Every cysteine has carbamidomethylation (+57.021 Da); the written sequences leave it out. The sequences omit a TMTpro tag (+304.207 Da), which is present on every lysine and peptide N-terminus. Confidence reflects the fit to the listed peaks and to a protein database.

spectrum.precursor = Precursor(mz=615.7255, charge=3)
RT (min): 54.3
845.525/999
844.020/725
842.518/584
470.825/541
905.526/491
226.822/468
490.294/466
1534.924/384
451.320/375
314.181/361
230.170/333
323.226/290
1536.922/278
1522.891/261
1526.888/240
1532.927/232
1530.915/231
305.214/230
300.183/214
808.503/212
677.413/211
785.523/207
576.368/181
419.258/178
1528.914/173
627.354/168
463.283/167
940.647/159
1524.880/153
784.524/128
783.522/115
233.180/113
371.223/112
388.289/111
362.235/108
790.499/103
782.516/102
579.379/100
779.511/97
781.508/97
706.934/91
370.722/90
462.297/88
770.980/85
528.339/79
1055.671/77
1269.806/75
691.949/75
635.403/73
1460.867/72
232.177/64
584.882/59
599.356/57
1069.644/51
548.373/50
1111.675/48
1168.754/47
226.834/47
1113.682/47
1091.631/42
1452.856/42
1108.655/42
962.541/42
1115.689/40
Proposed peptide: GTITIN(+0.98)GKK (very strong)
Modified residues: deamidation on N6; Chemical formula: C64[13C]21H148N14[15N]6O23; Bonds covered: 8 of 8; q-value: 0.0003; From protein: Small ribosomal subunit protein uS9 (rpsI, Q6MQH4); Taxon: Bdellovibrio bacteriovorus; Precursor neutral mass: 1844.155 Da; Order taken from the database: none
Assigned peaks:
470.825  y3 2+
905.526  b6
451.320  y1
305.214  whole tag
677.413  b4
576.368  b3
463.283  b2
940.647  y3
362.235  b1
790.499  b5
528.339  y4 2+
1055.671  y4
1269.806  y6
691.949  y7 2+
635.403  y6 2+
584.882  y5 2+
548.373  a3
1168.754  y5
962.541  b7

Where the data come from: Peptides were generated by digestion with trypsin. For these measurements the instrument was Orbitrap Fusion Lumos.